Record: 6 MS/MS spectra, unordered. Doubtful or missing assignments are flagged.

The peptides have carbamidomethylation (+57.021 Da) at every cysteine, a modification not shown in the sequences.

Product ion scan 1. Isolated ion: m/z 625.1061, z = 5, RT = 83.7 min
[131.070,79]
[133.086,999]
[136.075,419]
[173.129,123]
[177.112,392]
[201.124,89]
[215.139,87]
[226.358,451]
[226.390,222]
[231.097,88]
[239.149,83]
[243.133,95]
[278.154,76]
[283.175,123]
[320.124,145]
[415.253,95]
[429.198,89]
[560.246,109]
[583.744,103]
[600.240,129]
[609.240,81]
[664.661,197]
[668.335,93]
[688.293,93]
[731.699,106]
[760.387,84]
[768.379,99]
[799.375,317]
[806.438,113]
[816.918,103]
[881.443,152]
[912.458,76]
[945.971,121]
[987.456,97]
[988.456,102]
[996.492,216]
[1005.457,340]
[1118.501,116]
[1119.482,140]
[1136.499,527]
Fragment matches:
m/z 136.075: imm(Y)
m/z 278.154: y2
m/z 429.198: b4
m/z 560.246: b5
m/z 664.661: y16+++
m/z 688.293: b6
m/z 760.387: y12++
m/z 816.918: y13++
m/z 881.443: y14++
m/z 945.971: y15++
m/z 996.492: y16++
Potential peptides:
* ADLEMQIESLTEELAYLKKNHEEEMK	90%
Mods: none; Cleavages seen: 9 of 25; Taxon: Homo sapiens; Measured neutral mass: 3120.494 Da

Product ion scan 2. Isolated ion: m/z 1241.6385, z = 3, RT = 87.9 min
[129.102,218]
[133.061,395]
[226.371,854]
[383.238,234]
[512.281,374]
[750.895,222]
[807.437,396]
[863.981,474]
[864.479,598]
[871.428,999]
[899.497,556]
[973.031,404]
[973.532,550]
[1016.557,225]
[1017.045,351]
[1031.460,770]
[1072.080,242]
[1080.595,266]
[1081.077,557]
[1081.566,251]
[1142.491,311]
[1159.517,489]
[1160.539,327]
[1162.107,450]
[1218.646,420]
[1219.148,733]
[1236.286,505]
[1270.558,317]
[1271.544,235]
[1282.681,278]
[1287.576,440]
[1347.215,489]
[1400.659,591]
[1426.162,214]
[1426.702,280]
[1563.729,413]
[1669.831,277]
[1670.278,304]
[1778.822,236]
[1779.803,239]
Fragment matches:
m/z 129.102: y1-H2O
m/z 383.238: y3
m/z 512.281: y4
m/z 750.895: b13++
m/z 807.437: b14++
m/z 863.981: b15++
m/z 864.479: b15++ iso1
m/z 871.428: y7
m/z 899.497: b16++
m/z 973.031: b17++
m/z 973.532: b17++ iso1
m/z 1031.460: y8
m/z 1142.491: y9-NH3
m/z 1159.517: y9
m/z 1162.107: b20++
m/z 1218.646: b21++
m/z 1219.148: b21++ iso1
m/z 1270.558: y10-NH3
m/z 1282.681: b22++
m/z 1287.576: y10
m/z 1400.659: y11
m/z 1563.729: y12
m/z 1778.822: y14
Potential peptides:
* FKDLGEEHFKGLVLIAFSQYLQQCPFDEHVK	90%
Mods: only the fixed ones; Cleavages seen: 13 of 30; Taxon: Bos taurus; Measured neutral mass: 3721.894 Da

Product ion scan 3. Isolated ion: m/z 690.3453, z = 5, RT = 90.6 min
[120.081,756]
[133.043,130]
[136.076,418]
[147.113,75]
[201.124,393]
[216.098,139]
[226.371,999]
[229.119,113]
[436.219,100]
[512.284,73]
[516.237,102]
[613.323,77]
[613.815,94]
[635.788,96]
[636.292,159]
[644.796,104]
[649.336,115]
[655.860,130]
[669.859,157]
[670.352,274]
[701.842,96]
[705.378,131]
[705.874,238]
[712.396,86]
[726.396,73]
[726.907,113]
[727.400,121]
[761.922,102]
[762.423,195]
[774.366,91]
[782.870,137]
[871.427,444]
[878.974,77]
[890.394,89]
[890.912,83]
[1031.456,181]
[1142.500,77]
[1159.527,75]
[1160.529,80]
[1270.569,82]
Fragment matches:
m/z 120.081: imm(F)
m/z 133.043: imm(C(cam))
m/z 136.076: imm(Y)
m/z 147.113: y1
m/z 201.124: a2
m/z 216.098: internal SQ
m/z 229.119: b2
m/z 436.219: y7++
m/z 512.284: y4
m/z 516.237: y8++
m/z 613.323: b11++
m/z 635.788: y10-NH3++
m/z 669.859: b12++
m/z 726.396: b13++
m/z 761.922: b14++
m/z 774.366: y6
m/z 871.427: y7
m/z 878.974: b16++
m/z 1031.456: y8
m/z 1142.500: y9-NH3
m/z 1159.527: y9
m/z 1160.529: y9 iso1
m/z 1270.569: y10-NH3
Potential peptides:
* DLGEEHFKGLVLIAFSQYLQQCPFDEHVK	90%
Mods: only the fixed ones; Cleavages seen: 12 of 28; Taxon: Bos taurus; Measured neutral mass: 3446.690 Da

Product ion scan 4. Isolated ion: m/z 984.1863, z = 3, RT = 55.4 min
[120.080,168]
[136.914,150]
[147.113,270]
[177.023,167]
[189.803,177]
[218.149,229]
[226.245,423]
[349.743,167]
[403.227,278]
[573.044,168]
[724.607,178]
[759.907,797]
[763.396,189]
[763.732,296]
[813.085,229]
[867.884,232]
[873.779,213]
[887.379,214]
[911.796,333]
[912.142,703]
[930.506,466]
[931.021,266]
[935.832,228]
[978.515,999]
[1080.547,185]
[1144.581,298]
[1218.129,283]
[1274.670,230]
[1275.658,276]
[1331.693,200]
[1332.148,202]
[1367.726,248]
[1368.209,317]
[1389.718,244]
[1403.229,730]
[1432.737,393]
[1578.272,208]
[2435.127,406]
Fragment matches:
m/z 120.080: imm(F)
m/z 147.113: y1
m/z 218.149: y2
m/z 403.227: y4
m/z 759.907: b13++
m/z 930.506: b16++
m/z 978.515: p-NH3+++
m/z 1080.547: b19++
m/z 1144.581: b20++
m/z 1218.129: b21++
m/z 1274.670: b22++
m/z 1331.693: b23++
m/z 1432.737: y13
Potential peptides:
* SRIQVRLGEHNIDVLEGNEQFINAAK	90%
Mods: none; Cleavages seen: 9 of 25; Taxon: Sus scrofa; Measured neutral mass: 2949.537 Da

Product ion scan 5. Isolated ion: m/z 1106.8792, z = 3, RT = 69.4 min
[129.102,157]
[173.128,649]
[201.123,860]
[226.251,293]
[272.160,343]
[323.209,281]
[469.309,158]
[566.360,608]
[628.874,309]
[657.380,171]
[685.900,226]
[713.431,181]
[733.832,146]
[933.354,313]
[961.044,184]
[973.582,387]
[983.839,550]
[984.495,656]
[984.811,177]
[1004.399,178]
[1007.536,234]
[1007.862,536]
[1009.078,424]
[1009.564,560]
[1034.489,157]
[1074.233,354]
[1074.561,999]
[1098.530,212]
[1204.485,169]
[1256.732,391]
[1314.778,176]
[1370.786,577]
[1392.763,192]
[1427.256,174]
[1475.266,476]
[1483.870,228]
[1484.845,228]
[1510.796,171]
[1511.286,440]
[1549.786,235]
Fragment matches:
m/z 129.102: y1-H2O
m/z 323.209: internal PPK
m/z 469.309: y4
m/z 566.360: y5
m/z 628.874: y11++
m/z 657.380: y12++
m/z 685.900: y13++
m/z 713.431: y6
m/z 973.582: y8
m/z 1256.732: y11
m/z 1370.786: y13
m/z 1483.870: y14
Potential peptides:
* SCDTPPPCPRCPAPELLGGPSVFLFPPKPK	90%
Mods: only the fixed ones; Cleavages seen: 8 of 29; Taxon: Homo sapiens; Measured neutral mass: 3317.616 Da

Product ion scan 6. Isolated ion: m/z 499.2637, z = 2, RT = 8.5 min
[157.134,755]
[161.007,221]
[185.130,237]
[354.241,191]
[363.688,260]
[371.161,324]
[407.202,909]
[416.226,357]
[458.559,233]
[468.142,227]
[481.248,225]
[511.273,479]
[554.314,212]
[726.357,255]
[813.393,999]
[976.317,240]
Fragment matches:
m/z 157.134: a2
m/z 185.130: b2
m/z 363.688: y6++
m/z 407.202: y7++
m/z 511.273: y4
m/z 726.357: y6
m/z 813.393: y7
Potential peptides:
* ALSSQHQAR	70%
Measured neutral mass: 996.513 Da

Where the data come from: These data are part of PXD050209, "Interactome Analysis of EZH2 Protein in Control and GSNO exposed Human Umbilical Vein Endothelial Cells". Species of origin: Homo sapiens. Peptides were generated by digestion with trypsin. For these measurements the instrument was Orbitrap Exploris 240 and fragmentation was done by HCD.